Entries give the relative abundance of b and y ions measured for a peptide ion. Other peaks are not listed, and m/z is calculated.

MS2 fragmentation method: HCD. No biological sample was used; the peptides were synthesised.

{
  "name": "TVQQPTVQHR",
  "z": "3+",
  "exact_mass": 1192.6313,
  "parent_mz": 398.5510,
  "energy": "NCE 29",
  "peak_list": [[737.405,1.00,"y6+"],[369.206,0.36,"y6++"],[440.236,0.29,"y3+"],[539.305,0.22,"y4+"],[640.353,0.21,"y5+"],[201.123,0.19,"b2+"],[175.119,0.18,"y1+"],[312.178,0.15,"y2+"],[329.182,0.03,"b3+"],[865.464,0.03,"y7+"],[320.680,0.03,"y5++"],[457.241,0.02,"b4+"],[270.156,0.01,"y4++"],[156.593,0.01,"y2++"],[220.622,0.01,"y3++"]]
}

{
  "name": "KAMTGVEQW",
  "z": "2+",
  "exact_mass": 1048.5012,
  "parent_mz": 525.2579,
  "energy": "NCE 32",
  "peak_list": [[205.097,1.00,"y1+"],[588.317,0.81,"b6+"],[717.360,0.61,"b7+"],[489.249,0.53,"b5+"],[845.419,0.51,"b8+"],[331.180,0.19,"b3+"],[333.156,0.09,"y2+"],[432.228,0.09,"b4+"],[200.139,0.06,"b2+"]]
}

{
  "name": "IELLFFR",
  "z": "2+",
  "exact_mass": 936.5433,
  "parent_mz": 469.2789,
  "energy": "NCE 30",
  "peak_list": [[243.134,1.00,"b2+"],[695.424,0.76,"y5+"],[469.256,0.49,"y3+"],[356.218,0.34,"b3+"],[582.340,0.31,"y4+"],[824.466,0.31,"y6+"],[175.119,0.13,"y1+"],[322.187,0.08,"y2+"]]
}

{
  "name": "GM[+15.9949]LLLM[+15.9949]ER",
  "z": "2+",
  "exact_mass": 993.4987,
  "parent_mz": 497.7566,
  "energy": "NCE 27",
  "peak_list": [[790.449,1.00,"y6+"],[564.281,0.82,"y4+"],[677.365,0.78,"y5+"],[205.064,0.77,"b2+"],[318.148,0.51,"b3+"],[451.197,0.23,"y3+"],[431.232,0.10,"b4+"],[304.162,0.06,"y2+"],[395.728,0.06,"y6++"],[469.246,0.05,"y7++"],[175.119,0.04,"y1+"],[544.316,0.03,"b5+"],[282.644,0.02,"y4++"],[339.186,0.01,"y5++"],[691.352,0.01,"b6+"]]
}

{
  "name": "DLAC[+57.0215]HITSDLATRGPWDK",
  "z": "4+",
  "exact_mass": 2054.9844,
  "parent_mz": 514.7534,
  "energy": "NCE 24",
  "peak_list": [[609.965,1.00,"y16+++"],[586.286,0.16,"y15+++"],[229.118,0.13,"b2+"],[532.943,0.09,"y14+++"],[673.839,0.06,"y12++"],[623.315,0.05,"y11++"],[798.910,0.05,"y14++"],[522.285,0.04,"y9++"],[730.381,0.04,"y13++"],[465.743,0.02,"y8++"],[647.660,0.02,"y17+++"],[147.113,0.02,"y1+"],[579.799,0.01,"y10++"],[599.282,0.01,"b11++"],[406.192,0.01,"b7++"],[955.447,0.01,"b17++"],[598.958,0.01,"b16+++"],[300.155,0.01,"b3+"]]
}

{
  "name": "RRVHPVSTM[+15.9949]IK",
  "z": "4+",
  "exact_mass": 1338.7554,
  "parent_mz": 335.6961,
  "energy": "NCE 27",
  "peak_list": [[275.172,1.00,"b4++"],[595.312,0.27,"y5+"],[323.698,0.12,"b5++"],[373.233,0.10,"b6++"],[416.749,0.07,"b7++"],[407.232,0.07,"y3+"],[260.197,0.06,"y2+"],[508.280,0.06,"y4+"],[412.278,0.06,"b3+"],[694.380,0.06,"y6+"],[147.113,0.06,"y1+"],[467.272,0.05,"b8++"],[396.220,0.05,"y7++"],[278.168,0.04,"b7+++"],[183.784,0.04,"b4+++"],[216.135,0.02,"b5+++"],[249.158,0.02,"b6+++"],[157.108,0.02,"b2++"],[206.643,0.01,"b3++"],[540.790,0.01,"b9++"]]
}

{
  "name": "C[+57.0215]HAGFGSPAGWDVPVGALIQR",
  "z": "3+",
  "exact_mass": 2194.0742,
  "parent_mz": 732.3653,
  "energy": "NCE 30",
  "peak_list": [[853.525,1.00,"y8+"],[427.266,0.34,"y8++"],[657.404,0.28,"y6+"],[622.251,0.23,"b12++"],[1342.563,0.15,"b13+"],[1243.495,0.14,"b12+"],[885.367,0.09,"b9+"],[942.389,0.09,"b10+"],[756.473,0.08,"y7+"],[952.594,0.07,"y9+"],[1067.621,0.07,"y10+"],[717.277,0.06,"b7+"],[671.785,0.06,"b13++"],[564.738,0.06,"b11++"],[175.119,0.06,"y1+"],[476.801,0.05,"y9++"],[529.346,0.04,"y4+"]]
}

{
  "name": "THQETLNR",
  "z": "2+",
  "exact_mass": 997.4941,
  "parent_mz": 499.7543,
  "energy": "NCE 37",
  "peak_list": [[760.395,1.00,"y6+"],[239.114,0.64,"b2+"],[175.119,0.42,"y1+"],[632.336,0.40,"y5+"],[503.294,0.24,"y4+"],[449.230,0.24,"y7++"],[367.172,0.06,"b3+"],[897.454,0.05,"y7+"]]
}

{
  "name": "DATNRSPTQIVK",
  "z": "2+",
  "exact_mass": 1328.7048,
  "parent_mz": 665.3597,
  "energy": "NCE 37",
  "peak_list": [[971.454,1.00,"b9+"],[147.113,0.54,"y1+"],[246.181,0.42,"y2+"],[1084.538,0.37,"b10+"],[843.396,0.29,"b8+"],[645.295,0.21,"b6+"],[187.071,0.17,"b2+"],[486.231,0.15,"b9++"],[558.263,0.13,"b5+"],[1183.607,0.11,"b11+"],[422.201,0.10,"b8++"],[607.846,0.08,"y11++"],[359.265,0.08,"y3+"],[288.119,0.05,"b3+"],[542.773,0.05,"b10++"],[772.456,0.04,"y7+"],[685.424,0.04,"y6+"],[371.678,0.03,"b7++"],[487.324,0.02,"y4+"],[323.151,0.02,"b6++"],[1042.600,0.01,"y9+"],[1143.648,0.01,"y10+"],[572.328,0.01,"y10++"],[742.348,0.01,"b7+"],[588.372,0.01,"y5+"],[402.162,0.01,"b4+"],[521.804,0.01,"y9++"]]
}

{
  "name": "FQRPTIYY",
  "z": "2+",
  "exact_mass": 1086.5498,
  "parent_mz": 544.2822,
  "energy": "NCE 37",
  "peak_list": [[182.081,1.00,"y1+"],[743.420,0.76,"b6+"],[630.336,0.47,"b5+"],[432.235,0.32,"b3+"],[345.145,0.27,"y2+"],[906.483,0.25,"b7+"],[276.134,0.08,"b2+"],[812.430,0.07,"y6+"],[940.489,0.04,"y7+"],[315.672,0.02,"b5++"]]
}

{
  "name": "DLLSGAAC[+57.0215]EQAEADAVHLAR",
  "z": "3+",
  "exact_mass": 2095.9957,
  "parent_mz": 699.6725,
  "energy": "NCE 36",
  "peak_list": [[229.118,1.00,"b2+"],[1052.548,0.62,"y10+"],[981.511,0.56,"y9+"],[175.119,0.52,"y1+"],[496.299,0.41,"y4+"],[666.405,0.40,"y6+"],[852.469,0.37,"y8+"],[781.432,0.31,"y7+"],[342.202,0.24,"b3+"],[359.240,0.23,"y3+"],[1180.607,0.21,"y11+"],[1309.650,0.19,"y12+"],[246.156,0.18,"y2+"],[595.367,0.15,"y5+"]]
}

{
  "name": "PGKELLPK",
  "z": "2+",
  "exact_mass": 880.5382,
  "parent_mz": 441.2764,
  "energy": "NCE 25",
  "peak_list": [[244.166,1.00,"y2+"],[638.387,0.78,"b6+"],[784.493,0.33,"y7+"],[283.176,0.16,"b3+"],[147.113,0.16,"y1+"],[525.303,0.13,"b5+"],[599.376,0.11,"y5+"],[727.471,0.11,"y6+"],[412.219,0.11,"b4+"],[392.750,0.11,"y7++"],[364.239,0.09,"y6++"],[155.081,0.09,"b2+"],[357.250,0.08,"y3+"],[368.224,0.07,"b7++"],[470.334,0.06,"y4+"],[735.440,0.04,"b7+"],[319.697,0.02,"b6++"]]
}

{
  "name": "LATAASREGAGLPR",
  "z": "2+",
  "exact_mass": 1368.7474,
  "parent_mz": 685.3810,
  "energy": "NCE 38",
  "peak_list": [[1098.590,1.00,"b12+"],[185.128,0.97,"b2+"],[272.172,0.93,"y2+"],[985.506,0.89,"b11+"],[570.336,0.86,"y6+"],[175.119,0.85,"y1+"],[699.378,0.74,"y7+"],[286.176,0.58,"b3+"],[671.383,0.26,"b7+"],[442.277,0.22,"y4+"],[593.320,0.21,"y12++"],[357.213,0.21,"b4+"],[1195.643,0.20,"b13+"],[800.426,0.19,"b8+"],[542.797,0.18,"y11++"],[628.839,0.18,"y13++"],[428.243,0.16,"y8++"],[428.250,0.16,"b5+"],[513.314,0.13,"y5+"],[928.485,0.13,"b10+"],[507.278,0.11,"y10++"],[471.759,0.11,"y9++"],[942.512,0.09,"y9+"],[857.448,0.08,"b9+"],[385.256,0.08,"y3+"],[1013.549,0.03,"y10+"]]
}

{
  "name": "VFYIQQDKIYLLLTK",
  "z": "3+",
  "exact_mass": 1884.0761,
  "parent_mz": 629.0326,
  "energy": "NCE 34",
  "peak_list": [[248.160,1.00,"y2+"],[247.144,0.88,"b2+"],[819.977,0.75,"y13++"],[738.445,0.50,"y12++"],[361.245,0.49,"y3+"],[147.113,0.48,"y1+"],[750.476,0.35,"y6+"],[893.511,0.33,"y14++"],[681.903,0.31,"y11++"],[474.329,0.26,"y4+"],[1106.682,0.22,"y9+"],[1234.741,0.20,"y10+"],[863.560,0.19,"y7+"],[587.413,0.19,"y5+"],[1362.799,0.15,"y11+"],[410.207,0.13,"b3+"],[991.655,0.13,"y8+"],[617.874,0.07,"y10++"],[568.311,0.04,"b9++"],[496.331,0.03,"y8++"],[779.409,0.02,"b6+"]]
}